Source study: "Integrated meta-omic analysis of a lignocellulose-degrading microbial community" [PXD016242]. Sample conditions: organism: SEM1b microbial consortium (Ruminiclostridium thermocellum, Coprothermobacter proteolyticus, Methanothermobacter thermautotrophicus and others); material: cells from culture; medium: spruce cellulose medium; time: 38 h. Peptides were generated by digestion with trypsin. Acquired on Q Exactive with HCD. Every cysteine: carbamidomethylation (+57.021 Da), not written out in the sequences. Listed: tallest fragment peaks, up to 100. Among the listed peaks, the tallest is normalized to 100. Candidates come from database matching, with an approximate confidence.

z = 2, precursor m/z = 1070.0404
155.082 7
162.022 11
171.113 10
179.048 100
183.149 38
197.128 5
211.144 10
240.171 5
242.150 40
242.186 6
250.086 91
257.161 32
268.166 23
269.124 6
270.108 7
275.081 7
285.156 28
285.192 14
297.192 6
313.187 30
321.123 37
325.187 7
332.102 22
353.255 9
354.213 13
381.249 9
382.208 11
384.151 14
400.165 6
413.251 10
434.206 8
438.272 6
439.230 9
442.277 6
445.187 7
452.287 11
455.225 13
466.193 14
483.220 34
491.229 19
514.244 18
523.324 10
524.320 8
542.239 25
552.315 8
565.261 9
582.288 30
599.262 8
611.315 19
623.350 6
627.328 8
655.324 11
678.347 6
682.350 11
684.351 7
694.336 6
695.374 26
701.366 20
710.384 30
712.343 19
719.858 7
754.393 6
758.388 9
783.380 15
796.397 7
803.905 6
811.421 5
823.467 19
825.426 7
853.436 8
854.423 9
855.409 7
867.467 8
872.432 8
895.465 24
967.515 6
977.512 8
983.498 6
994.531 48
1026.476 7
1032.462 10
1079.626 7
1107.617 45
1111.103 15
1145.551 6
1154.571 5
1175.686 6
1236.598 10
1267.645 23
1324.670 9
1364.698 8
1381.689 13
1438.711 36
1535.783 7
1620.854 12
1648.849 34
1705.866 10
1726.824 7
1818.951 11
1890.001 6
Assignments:
179.048 → y1 +C
250.086 → y2 +A
321.123 → y3 +A
434.206 → y4 +I
491.229 → y5 +G
701.366 → y7 +PI
758.388 → y8 +G
872.432 → y10 +GG
1032.462 → y11 +C
1145.551 → y12 +I
1726.824 → y18
285.156 → b4
413.251 → b5 +K
682.350 → b8 +PGD
796.397 → b9 +N
895.465 → b10 +V
994.531 → b11 +V
1107.617 → b12 +I
1267.645 → b13 +C
1324.670 → b14 +G
1381.689 → b15 +G
1438.711 → b16 +G
719.858 → b16(2+)
1648.849 → b18 +PI
1705.866 → b19 +G
853.436 → b19(2+)
1818.951 → b20 +I
1890.001 → b21 +A
977.512 → b11-NH3
257.161 → a4
867.467 → a10
1079.626 → a12
1620.854 → a18
155.082 → internal PG
171.113 → internal GI
183.149 → internal PI-CO
211.144 → internal PI
242.150 → internal GIA
242.186 → internal IK
268.166 → internal GPI
269.124 → internal GGGP
270.108 → internal PGD
275.081 → internal CGG
313.187 → internal NVV
325.187 → internal GGPI
332.102 → internal CGGG
381.249 → internal PIGI
384.151 → internal PGDN
452.287 → internal PIGIA
483.220 → internal PGDNV
523.324 → internal PIGIAA
582.288 → internal PGDNVV
Top hit: GGGIKPGDNVVICGGGPIGIAAC
Confidence in the match: almost certain, 99%
Monoisotopic mass: 2138.0612 Da; Precursor mass error: +2.3 ppm; Backbone bonds with an ion: 16 of 22; From protein: L-threonine 3-dehydrogenase Tdh (tdh, L7VMY8); Termini: one end was not made by the enzyme